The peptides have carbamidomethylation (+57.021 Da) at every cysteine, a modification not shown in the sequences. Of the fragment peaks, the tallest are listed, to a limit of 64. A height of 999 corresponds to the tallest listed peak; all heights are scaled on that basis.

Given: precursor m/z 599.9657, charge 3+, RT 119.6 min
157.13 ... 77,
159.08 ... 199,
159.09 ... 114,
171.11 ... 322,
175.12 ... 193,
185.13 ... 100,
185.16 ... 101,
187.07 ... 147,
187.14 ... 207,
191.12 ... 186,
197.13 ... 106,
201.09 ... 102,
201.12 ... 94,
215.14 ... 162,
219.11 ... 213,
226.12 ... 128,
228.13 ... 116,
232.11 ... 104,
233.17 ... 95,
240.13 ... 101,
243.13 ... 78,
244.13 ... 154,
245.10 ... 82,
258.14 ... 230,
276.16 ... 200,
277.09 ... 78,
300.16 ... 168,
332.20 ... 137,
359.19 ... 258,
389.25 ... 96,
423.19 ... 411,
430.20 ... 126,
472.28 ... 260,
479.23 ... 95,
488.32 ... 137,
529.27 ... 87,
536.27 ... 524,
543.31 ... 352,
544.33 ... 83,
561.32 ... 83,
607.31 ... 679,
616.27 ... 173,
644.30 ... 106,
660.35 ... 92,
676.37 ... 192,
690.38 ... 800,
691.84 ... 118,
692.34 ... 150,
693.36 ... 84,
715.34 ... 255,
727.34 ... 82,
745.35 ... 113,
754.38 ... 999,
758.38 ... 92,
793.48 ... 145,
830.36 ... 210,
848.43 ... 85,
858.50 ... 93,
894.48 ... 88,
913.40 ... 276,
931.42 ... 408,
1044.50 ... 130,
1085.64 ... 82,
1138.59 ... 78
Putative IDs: {"GEDKWVDTIFALM(ox)EK": "99%"}
PTMs: oxidation on M13; Elemental formula: C81H124N18O26S; Calculated mass: 1796.8655 Da; Precursor mass error: +5.4 ppm; Cleavages seen: 11 of 14; Measured neutral mass: 1796.875 Da
Marked peaks:
276.16: y2+
423.19: y3+
536.27: y4+
607.31: y5+
754.38: y6+
187.07: b2+
430.20: b4+
616.27: b5+
715.34: b6+
830.36: b7+
931.42: b8+
1044.50: b9+
258.14: y2-H2O+
359.19: y3-CH4SO+
472.28: y4-CH4SO+
543.31: y5-CH4SO+
690.38: y6-CH4SO+
913.40: b8-H2O+
159.08: a2+
157.13: internal AL-CO
185.13: internal AL
187.14: internal TI-CO
191.12: internal FA-CO
197.13: internal TI-H2O
215.14: internal TI
219.11: internal FA
244.13: internal DK
277.09: internal M(ox)E
332.20: internal IFA
479.23: internal FALM(ox)
159.09: W immonium

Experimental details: The proteins had been digested by trypsin. Analysis was carried out on Q Exactive.